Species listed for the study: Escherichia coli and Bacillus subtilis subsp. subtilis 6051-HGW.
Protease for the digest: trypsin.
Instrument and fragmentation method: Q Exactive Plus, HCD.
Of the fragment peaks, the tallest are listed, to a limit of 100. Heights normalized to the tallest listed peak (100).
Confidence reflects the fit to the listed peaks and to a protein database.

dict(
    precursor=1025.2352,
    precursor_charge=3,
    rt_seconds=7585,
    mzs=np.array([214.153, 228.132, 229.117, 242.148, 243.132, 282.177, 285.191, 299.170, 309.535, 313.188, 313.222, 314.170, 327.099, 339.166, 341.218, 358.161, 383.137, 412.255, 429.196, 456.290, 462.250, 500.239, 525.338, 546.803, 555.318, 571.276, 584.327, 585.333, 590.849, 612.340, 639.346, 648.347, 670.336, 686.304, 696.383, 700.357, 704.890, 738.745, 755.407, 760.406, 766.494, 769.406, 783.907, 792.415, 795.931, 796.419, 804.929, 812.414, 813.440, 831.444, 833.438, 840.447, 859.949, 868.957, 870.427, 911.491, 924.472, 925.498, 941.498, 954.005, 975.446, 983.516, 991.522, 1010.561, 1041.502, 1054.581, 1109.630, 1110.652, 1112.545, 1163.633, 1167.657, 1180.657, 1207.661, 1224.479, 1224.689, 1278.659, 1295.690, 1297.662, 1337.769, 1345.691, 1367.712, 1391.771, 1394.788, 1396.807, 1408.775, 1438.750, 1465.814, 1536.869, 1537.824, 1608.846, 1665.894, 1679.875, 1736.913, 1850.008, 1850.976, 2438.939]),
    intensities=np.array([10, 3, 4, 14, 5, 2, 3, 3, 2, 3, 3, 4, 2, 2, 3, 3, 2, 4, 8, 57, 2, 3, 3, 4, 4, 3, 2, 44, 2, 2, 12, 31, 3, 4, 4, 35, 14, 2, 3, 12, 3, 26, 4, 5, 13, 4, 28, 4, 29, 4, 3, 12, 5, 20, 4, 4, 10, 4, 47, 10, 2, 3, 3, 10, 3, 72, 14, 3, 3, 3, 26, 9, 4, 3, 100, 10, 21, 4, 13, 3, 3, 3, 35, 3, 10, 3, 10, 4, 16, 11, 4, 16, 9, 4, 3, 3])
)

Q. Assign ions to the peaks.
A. 214.153 = a2; 228.132 = internal GIG; 229.117 = internal EV; 242.148 = b2; 243.132 = internal LE; 282.177 = internal PAL; 285.191 = a3; 299.170 = internal AGIG; 313.188 = b3; 314.170 = internal LEA; 341.218 = internal GIGI; 358.161 = internal DLE; 412.255 = internal GIIQ; 429.196 = internal ADLE; 456.290 = y4; 462.250 = y8-H2O 2+; 500.239 = internal RDEV; 546.803 = b10-NH3 2+; 555.318 = b10 2+; 584.327 = y10 2+; 585.333 = y5; 639.346 = b12-H2O 2+; 648.347 = b12 2+; 696.383 = b13-NH3 2+; 700.357 = y6; 704.890 = b13 2+; 760.406 = b14-H2O 2+; 766.494 = b7; 769.406 = b14 2+; 795.931 = b15-H2O 2+; 796.419 = y7-NH3; 804.929 = b15 2+; 813.440 = y7; 831.444 = b16-H2O 2+; 840.447 = b16 2+; 859.949 = b17-H2O 2+; 868.957 = b17 2+; 924.472 = y8-NH3; 925.498 = b18 2+; 941.498 = y8; 954.005 = b19 2+; 1010.561 = b9; 1054.581 = y9; 1109.630 = b10; 1163.633 = b11-NH3; 1167.657 = y10; 1180.657 = b11; 1207.661 = y11-NH3; 1224.689 = y11; 1278.659 = b12-NH3; 1295.690 = b12; 1337.769 = y12; 1394.788 = y13; 1408.775 = b13; 1465.814 = y14; 1536.869 = y15; 1537.824 = b14; 1608.846 = b15; 1665.894 = y16; 1679.875 = b16; 1736.913 = b17; 1850.008 = b18

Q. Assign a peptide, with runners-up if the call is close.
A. QIALALRDEVADLEAAGIGIIQIDEPALR
Assignment confidence: fairly high, 95%
Competing matches: -